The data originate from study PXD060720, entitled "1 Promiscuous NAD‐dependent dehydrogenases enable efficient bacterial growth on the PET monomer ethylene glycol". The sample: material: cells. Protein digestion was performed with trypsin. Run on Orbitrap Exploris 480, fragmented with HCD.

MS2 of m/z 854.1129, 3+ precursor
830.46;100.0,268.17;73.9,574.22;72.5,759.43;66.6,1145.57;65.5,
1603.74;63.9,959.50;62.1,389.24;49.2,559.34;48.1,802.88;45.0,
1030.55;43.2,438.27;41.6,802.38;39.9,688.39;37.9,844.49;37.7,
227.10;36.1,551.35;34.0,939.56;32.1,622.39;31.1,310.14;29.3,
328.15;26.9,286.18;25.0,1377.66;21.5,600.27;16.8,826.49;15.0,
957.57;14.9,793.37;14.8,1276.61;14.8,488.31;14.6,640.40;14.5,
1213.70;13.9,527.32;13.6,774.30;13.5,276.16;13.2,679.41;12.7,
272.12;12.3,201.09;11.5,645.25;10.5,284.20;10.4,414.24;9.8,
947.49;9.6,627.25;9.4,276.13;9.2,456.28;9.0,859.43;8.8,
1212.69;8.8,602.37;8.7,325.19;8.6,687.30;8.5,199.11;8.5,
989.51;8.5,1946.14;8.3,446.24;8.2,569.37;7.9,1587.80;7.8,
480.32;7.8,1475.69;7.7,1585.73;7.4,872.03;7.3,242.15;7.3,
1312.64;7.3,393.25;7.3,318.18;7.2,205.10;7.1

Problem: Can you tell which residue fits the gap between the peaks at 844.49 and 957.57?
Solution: Taking the difference yields 113.08, in agreement with leucine or isoleucine (L/I), residue mass 113.08.

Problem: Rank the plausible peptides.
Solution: ATILGLAGFLPETMDAEAAEAVLEK
Probability correct: 99%

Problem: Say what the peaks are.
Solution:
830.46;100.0 y8,268.17;73.9 b3-18,574.22;72.5 int. PETMD,759.43;66.6 y7,1145.57;65.5 y11,
1603.74;63.9 y15,959.50;62.1 y9,389.24;49.2 y3,559.34;48.1 y5,802.88;45.0 y15(2+)+i,
1030.55;43.2 y10,438.27;41.6 b5-18,802.38;39.9 y15(2+),688.39;37.9 y6,844.49;37.7 b9,
227.10;36.1 int. PE,551.35;34.0 b6-18,939.56;32.1 b10-18,622.39;31.1 b7-18,310.14;29.3 int. PET-18,
328.15;26.9 int. PET,286.18;25.0 b3,1377.66;21.5 y13,600.27;16.8 unassigned,826.49;15.0 b9-18,
957.57;14.9 b10,793.37;14.8 y15-18(2+),1276.61;14.8 y12,488.31;14.6 y4,640.40;14.5 b7,
1213.70;13.9 unassigned,527.32;13.6 unassigned,774.30;13.5 unassigned,276.16;13.2 y2,679.41;12.7 b8-18,
272.12;12.3 int. AEA,201.09;11.5 int. AE,645.25;10.5 int. PETMDA,284.20;10.4 int. ILG,414.24;9.8 unassigned,
947.49;9.6 unassigned,627.25;9.4 unassigned,276.13;9.2 int. AGF,456.28;9.0 b5,859.43;8.8 unassigned,
1212.69;8.8 unassigned,602.37;8.7 unassigned,325.19;8.6 unassigned,687.30;8.5 unassigned,199.11;8.5 int. PE-28,
989.51;8.5 unassigned,1946.14;8.3 unassigned,446.24;8.2 unassigned,569.37;7.9 b6,1587.80;7.8 unassigned,
480.32;7.8 unassigned,1475.69;7.7 unassigned,1585.73;7.4 y15-18,872.03;7.3 unassigned,242.15;7.3 int. GLA,
1312.64;7.3 unassigned,393.25;7.3 unassigned,318.18;7.2 int. GFL,205.10;7.1 int. GF